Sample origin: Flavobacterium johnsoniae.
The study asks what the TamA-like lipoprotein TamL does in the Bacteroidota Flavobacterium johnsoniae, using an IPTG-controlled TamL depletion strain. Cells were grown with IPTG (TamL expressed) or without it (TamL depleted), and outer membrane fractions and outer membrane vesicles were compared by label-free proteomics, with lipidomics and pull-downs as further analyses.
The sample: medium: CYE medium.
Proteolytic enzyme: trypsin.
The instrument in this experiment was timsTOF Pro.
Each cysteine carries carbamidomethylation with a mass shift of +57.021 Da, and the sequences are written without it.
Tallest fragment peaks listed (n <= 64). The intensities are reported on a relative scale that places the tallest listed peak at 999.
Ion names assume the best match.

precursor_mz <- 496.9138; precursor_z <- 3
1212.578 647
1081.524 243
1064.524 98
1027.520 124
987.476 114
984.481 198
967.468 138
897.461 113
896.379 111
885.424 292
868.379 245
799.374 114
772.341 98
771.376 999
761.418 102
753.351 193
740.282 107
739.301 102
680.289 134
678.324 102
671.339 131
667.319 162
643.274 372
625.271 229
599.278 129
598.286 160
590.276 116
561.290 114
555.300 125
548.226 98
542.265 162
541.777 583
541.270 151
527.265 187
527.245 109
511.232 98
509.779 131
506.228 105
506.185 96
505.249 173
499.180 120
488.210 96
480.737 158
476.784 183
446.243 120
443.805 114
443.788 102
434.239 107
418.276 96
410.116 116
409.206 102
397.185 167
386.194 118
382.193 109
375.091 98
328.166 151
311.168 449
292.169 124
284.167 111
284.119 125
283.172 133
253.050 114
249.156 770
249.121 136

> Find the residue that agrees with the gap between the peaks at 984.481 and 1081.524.
Subtraction gives 97.043, which matches the residue mass of proline (P) (97.053).

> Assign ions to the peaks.
284.167,y2 +HK
527.265,y4 +EN
771.376,y6 +PF
386.194,y6 2+
885.424,y7 +N
984.481,y8 +V
1081.524,y9 +P
541.270,y9 2+
1212.578,y10 +M
505.249,b4
868.379,y7-NH3
967.468,y8-NH3
1064.524,y9-NH3
598.286,y10-NH3 2+
249.156,a2
311.168,int. PVN
328.166,int. MPV
488.210,int. NPFE
625.271,int. PFENH

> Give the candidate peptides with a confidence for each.
YIMPVNPFENHK, probability 99%

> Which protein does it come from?
Putative hemolysin (SAMN05444388_10825, A0A1M5R6E0), residues 125 to 136; it is shared, with other genes numbering 1.